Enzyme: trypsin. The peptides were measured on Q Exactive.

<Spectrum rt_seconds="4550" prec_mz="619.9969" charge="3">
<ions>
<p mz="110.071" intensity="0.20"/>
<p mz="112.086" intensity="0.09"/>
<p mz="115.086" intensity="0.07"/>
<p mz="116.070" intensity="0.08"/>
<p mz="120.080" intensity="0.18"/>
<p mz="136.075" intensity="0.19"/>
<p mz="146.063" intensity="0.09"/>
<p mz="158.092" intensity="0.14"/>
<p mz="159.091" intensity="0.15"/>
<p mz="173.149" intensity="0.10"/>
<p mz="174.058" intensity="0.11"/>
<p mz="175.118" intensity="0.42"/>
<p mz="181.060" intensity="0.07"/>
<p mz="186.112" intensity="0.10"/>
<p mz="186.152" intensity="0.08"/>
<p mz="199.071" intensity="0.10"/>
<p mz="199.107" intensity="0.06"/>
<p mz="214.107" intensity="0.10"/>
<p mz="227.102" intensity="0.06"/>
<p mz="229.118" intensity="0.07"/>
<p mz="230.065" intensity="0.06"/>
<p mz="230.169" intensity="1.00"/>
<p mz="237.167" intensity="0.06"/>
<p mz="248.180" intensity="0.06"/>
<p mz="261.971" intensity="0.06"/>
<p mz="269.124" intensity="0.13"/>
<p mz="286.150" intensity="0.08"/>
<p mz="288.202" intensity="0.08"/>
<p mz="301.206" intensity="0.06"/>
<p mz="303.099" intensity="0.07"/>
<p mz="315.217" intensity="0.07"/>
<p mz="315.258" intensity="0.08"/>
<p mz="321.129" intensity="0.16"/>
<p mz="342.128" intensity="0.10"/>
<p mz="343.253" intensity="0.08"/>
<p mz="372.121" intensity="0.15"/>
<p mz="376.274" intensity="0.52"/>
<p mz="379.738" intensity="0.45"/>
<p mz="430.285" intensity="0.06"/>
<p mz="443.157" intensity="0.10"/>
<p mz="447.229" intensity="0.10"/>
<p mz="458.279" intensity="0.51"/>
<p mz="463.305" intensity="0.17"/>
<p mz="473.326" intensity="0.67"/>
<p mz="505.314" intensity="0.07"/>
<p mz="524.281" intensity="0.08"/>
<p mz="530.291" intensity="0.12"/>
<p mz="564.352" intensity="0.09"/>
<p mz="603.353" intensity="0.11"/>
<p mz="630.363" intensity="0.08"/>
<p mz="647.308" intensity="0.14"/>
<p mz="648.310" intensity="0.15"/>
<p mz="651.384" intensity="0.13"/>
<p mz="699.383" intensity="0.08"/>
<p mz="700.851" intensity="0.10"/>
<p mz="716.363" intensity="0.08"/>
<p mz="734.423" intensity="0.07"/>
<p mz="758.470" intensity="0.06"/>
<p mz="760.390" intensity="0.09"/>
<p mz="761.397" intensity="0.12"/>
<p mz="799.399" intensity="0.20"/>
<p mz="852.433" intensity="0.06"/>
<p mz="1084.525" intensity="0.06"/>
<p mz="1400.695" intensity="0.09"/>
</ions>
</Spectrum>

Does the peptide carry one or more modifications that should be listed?
Reportable modification: yes; a TMT 6/10/11-plex tag on the N-terminus, succinylation on K1 and a TMT 6/10/11-plex tag on K10.

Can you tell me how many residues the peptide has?
10 residues.

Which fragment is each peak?
- y1 +K(tmt), 376.274
- y2 +P, 473.326
- y2^2, 237.167
- y3^2 +R, 315.217
- y4 +E, 758.470
- y4^2, 379.738
- y6^2 +WD, 530.291
- y9 +PED, 1400.695
- y9^2, 700.851
- b1 +(tmt)-K(succ), 458.279
- b4 +PED, 799.399
- a1, 430.285
- internal-PED, 342.128
- R-NH3 immonium, 112.086
- W immonium, 159.091
- whole tag, 230.169

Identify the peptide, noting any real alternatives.
(tmt)-K(succ)PEDWDERPK(tmt)
Match confidence: 90%
Alternatives: nothing close

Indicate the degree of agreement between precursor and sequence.
The calculated m/z comes out at 619.9964, for an error of +0.8 ppm.

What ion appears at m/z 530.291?
What appears at m/z 530.291 is y6^2, namely the last 6 residues (WDERPK), charge 2+.

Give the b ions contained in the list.
b1 and b4.

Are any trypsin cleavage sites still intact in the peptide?
None.